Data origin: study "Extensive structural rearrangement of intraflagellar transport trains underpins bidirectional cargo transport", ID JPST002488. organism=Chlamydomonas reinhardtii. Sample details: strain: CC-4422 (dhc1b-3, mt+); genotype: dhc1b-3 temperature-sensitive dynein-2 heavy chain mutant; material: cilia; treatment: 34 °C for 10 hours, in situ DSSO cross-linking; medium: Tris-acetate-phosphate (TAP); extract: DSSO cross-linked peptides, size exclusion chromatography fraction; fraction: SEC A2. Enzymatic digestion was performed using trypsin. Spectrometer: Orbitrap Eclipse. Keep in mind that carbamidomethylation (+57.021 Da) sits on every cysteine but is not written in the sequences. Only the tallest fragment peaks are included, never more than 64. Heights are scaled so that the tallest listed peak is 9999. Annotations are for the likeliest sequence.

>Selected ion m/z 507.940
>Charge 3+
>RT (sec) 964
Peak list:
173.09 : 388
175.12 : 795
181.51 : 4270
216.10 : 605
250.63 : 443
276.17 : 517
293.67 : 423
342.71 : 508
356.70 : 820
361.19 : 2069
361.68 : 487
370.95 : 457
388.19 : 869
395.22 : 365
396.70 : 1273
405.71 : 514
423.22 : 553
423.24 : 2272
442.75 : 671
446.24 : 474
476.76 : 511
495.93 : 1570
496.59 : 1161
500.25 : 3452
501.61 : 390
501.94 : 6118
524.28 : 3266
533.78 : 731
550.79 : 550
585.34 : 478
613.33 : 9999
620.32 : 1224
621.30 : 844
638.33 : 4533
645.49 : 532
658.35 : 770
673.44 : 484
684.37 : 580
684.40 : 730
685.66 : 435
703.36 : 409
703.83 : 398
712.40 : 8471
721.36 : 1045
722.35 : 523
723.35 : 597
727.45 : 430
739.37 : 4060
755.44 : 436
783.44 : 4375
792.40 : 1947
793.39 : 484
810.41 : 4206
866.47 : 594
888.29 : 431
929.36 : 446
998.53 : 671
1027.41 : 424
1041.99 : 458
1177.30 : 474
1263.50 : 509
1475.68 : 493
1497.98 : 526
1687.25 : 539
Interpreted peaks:
175.12 y1
276.17 y2
423.24 y3
524.28 y4
638.33 y5
739.37 y6
810.41 y7
405.71 y7++
500.25 b4
250.63 b4++
613.33 b5
712.40 b6
356.70 b6++
783.44 b7
442.75 b8++
998.53 b9
620.32 y5-H2O
621.30 y5-NH3
721.36 y6-H2O
722.35 y6-NH3
361.19 y6-H2O++
361.68 y6-NH3++
792.40 y7-H2O
793.39 y7-NH3
396.70 y7-H2O++
446.24 y8-H2O++
866.47 b8-H2O
585.34 a5
684.40 a6
755.44 a7
501.94 prec-H2O+++
173.09 int. AT
216.10 int. TN
Call: IRDDLVATNTFTR
Confidence: very strong
Also possible: none found
Modifications: none | Formula: C65H108N20O22 | Monoisotopic mass: 1520.7947 Da | Matched intensity: 76% | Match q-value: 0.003 | Protein match: Uncharacterized protein (CHLRE_01g015850v5, A8HPK6) | Protein positions: 279-291 | Measured neutral mass: 1520.798 Da